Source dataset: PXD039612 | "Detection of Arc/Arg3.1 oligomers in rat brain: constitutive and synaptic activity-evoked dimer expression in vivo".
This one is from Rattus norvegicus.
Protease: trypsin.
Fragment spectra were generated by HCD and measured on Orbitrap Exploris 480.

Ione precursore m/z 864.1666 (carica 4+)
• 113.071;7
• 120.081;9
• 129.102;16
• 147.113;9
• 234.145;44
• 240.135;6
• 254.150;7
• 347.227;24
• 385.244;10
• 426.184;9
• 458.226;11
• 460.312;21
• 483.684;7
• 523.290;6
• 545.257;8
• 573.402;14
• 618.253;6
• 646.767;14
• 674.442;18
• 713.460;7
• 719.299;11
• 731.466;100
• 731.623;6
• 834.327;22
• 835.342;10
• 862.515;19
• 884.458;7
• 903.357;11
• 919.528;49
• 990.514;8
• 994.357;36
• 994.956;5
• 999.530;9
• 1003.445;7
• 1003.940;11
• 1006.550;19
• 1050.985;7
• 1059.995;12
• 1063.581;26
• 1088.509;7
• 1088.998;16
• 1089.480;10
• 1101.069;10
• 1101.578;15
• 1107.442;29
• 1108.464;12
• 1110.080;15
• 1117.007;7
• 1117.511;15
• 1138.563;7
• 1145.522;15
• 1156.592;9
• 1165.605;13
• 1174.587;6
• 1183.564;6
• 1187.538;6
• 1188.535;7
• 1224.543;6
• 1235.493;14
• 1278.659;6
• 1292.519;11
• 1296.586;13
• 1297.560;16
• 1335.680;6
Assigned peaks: y1 +K at 147.113 | y2 +S at 234.145 | y3 +I at 347.227 | y4 +L at 460.312 | y5 +L at 573.402 | y6 +T at 674.442 | y7 +G at 731.466 | y8 +M at 862.515 | y9 +G at 919.528 | y10 +S at 1006.550 | y11 +G at 1063.581 | y14 +GGT at 1278.659 | y15 +G at 1335.680 | y23(2+) at 1110.080 | b4 at 458.226 | b5 +S at 545.257 | b6 +C(pam) at 719.299 | b7 +D at 834.327 | b8 +C(cam) at 994.357 | b9 +L at 1107.442 | b10 +Q at 1235.493 | b10(2+) at 618.253 | b11 +G at 1292.519 | b11(2+) at 646.767 | b17(2+) at 1003.445 | b18(2+) +L at 1059.995 | b19(2+) +G at 1088.509 | b20(2+) +G at 1117.007 | b21(2+) +G at 1145.522 | b23(2+) +TG at 1224.543 | b25(2+) +SG at 1296.586 | y1-18 at 129.102 | y7-18 at 713.460 | y11-18(2+) at 523.290 | y21-17(2+) at 999.530 | y23-18(2+) at 1101.069 | y23-17(2+) at 1101.578 | y24-17(2+) at 1165.605 | b2-18 at 240.135 | b18-18(2+) at 1050.985 | b22-17(2+) at 1187.538 | int. GTLL at 385.244 | imm. F at 120.081 | b17(2+) 13C at 1003.940 | b20(2+) 13C at 1117.511
Ranking:
* KEAESC(pam)DC(cam)LQGFQLTHSLGGGTGSGMGTLLISK	90%
Monoisotopic mass: 3452.6374 Da
Precursor mass error: -0.0 ppm
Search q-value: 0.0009